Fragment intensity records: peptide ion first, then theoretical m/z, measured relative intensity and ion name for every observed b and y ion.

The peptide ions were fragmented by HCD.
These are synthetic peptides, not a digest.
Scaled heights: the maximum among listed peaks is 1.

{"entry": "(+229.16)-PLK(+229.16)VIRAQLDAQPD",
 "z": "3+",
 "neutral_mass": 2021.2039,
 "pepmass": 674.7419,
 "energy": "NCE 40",
 "msms": {"896.564": [0.030, "b12^2"],"832.535": [0.120, "b11^2"],"797.016": [0.500, "b10^2"],"739.503": [0.040, "b9^2"],"682.961": [0.080, "b8^2"],"618.931": [0.040, "b7^2"],"583.413": [0.040, "b6^2"],"505.362": [0.050, "b5^2"],"448.820": [0.060, "b4^2"],"440.307": [0.040, "b2"],"399.286": [0.060, "b3^2"],"231.098": [1.000, "y2"],"134.045": [0.050, "y1"]}}

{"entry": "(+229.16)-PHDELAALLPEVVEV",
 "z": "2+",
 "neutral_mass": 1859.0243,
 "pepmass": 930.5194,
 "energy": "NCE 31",
 "msms": {"1415.773": [0.020, "b11"],"1189.678": [0.520, "b9"],"1076.594": [0.380, "b8"],"963.510": [0.240, "b7"],"892.473": [0.110, "b6"],"821.435": [0.060, "b5"],"784.445": [0.020, "y7"],"757.924": [0.020, "b12^2"],"671.361": [0.160, "y6"],"643.869": [0.020, "b10^2"],"595.343": [0.150, "b9^2"],"579.309": [0.070, "b3"],"538.801": [0.540, "b8^2"],"482.258": [1.000, "b7^2"],"464.282": [0.020, "b2"],"445.266": [0.020, "y4"],"346.197": [0.020, "y3"],"247.129": [0.030, "y2"]}}

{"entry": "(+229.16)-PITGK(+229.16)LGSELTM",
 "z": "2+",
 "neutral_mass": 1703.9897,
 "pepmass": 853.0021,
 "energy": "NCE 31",
 "msms": {"1341.814": [0.020, "b9"],"1265.697": [0.070, "y10"],"1212.772": [0.010, "b8"],"1164.650": [0.070, "y9"],"955.634": [0.030, "b5"],"778.477": [0.860, "b11^2"],"727.953": [0.990, "b10^2"],"671.411": [1.000, "b9^2"],"606.889": [0.160, "b8^2"],"598.376": [0.030, "b4"],"563.373": [0.110, "b7^2"],"541.355": [0.130, "b3"],"534.863": [0.190, "b6^2"],"440.307": [0.210, "b2"],"327.223": [0.010, "b1"],"251.106": [0.050, "y2"],"150.058": [0.020, "y1"]}}

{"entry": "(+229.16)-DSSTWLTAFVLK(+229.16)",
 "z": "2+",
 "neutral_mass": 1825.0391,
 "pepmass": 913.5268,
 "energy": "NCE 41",
 "msms": {"1481.857": [0.010, "y11"],"1450.778": [0.020, "b11"],"1394.824": [0.010, "y10"],"1337.694": [0.090, "b10"],"1307.792": [0.020, "y9"],"1238.625": [0.210, "b9"],"1206.745": [0.060, "y8"],"1091.557": [0.280, "b8"],"919.472": [0.430, "b6"],"907.581": [0.260, "y6"],"806.534": [0.190, "y5"],"806.388": [0.690, "b5"],"735.497": [0.300, "y4"],"620.309": [0.890, "b4"],"588.428": [0.350, "y3"],"519.261": [0.450, "b3"],"489.360": [0.780, "y2"],"432.229": [0.320, "b2"],"376.276": [1.000, "y1"],"345.197": [0.600, "b1"]}}

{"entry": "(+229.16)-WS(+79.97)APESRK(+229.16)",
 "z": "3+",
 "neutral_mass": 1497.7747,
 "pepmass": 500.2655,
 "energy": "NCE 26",
 "msms": {"880.380": [0.060, "b5"],"654.285": [0.020, "b3"],"583.248": [0.040, "b2"],"542.273": [0.010, "y7^2"],"458.774": [0.580, "y6^2"],"423.256": [0.230, "y5^2"],"416.250": [0.010, "b1"],"376.276": [0.030, "y1"],"310.208": [1.000, "y3^2"]}}

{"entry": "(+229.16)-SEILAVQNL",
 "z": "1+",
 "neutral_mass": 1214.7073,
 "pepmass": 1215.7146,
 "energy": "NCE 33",
 "msms": {"1084.620": [0.060, "b8"],"970.577": [0.160, "b7"],"842.518": [0.450, "b6"],"743.450": [1.000, "b5"],"672.413": [0.720, "b4"],"559.329": [0.530, "b3"],"446.245": [0.400, "b2"],"374.203": [0.020, "y3"],"317.202": [0.050, "b1"]}}

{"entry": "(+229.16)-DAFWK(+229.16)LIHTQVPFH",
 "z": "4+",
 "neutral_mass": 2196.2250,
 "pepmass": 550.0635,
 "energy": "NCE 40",
 "msms": {"1219.724": [0.010, "b6"],"865.432": [0.020, "y7"],"849.990": [0.030, "b10^2"],"785.961": [0.030, "b9^2"],"749.382": [0.050, "b4"],"735.437": [0.080, "b8^2"],"728.373": [0.030, "y6"],"666.908": [0.520, "b7^2"],"610.366": [0.810, "b6^2"],"600.019": [0.020, "b11^3"],"566.996": [0.090, "b10^3"],"563.303": [0.150, "b3"],"553.824": [1.000, "b5^2"],"524.310": [0.180, "b9^3"],"499.266": [0.060, "y4"],"490.627": [0.090, "b8^3"],"416.234": [0.120, "b2"],"400.198": [0.290, "y3"],"345.197": [0.070, "b1"],"303.145": [0.110, "y2"],"156.077": [0.870, "y1"]}}

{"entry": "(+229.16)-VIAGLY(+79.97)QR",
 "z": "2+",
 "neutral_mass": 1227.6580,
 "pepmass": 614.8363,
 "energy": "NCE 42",
 "msms": {"926.495": [0.040, "b6"],"900.434": [0.150, "y7"],"787.350": [0.170, "y6"],"716.313": [0.140, "y5"],"683.465": [0.230, "b5"],"659.291": [0.020, "y4"],"570.381": [0.490, "b4"],"546.207": [0.040, "y3"],"513.360": [0.200, "b3"],"442.323": [0.360, "b2"],"329.239": [1.000, "b1"],"303.178": [0.120, "y2"],"175.119": [0.880, "y1"]}}

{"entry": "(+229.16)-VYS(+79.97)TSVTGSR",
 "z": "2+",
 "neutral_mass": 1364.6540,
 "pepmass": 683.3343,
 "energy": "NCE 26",
 "msms": {"874.367": [0.090, "y8"],"707.368": [0.980, "y7"],"606.321": [0.240, "y6"],"519.289": [0.190, "y5"],"492.302": [0.470, "b2"],"420.220": [0.510, "y4"],"329.239": [1.000, "b1"],"319.172": [0.220, "y3"],"262.151": [0.090, "y2"],"175.119": [0.770, "y1"]}}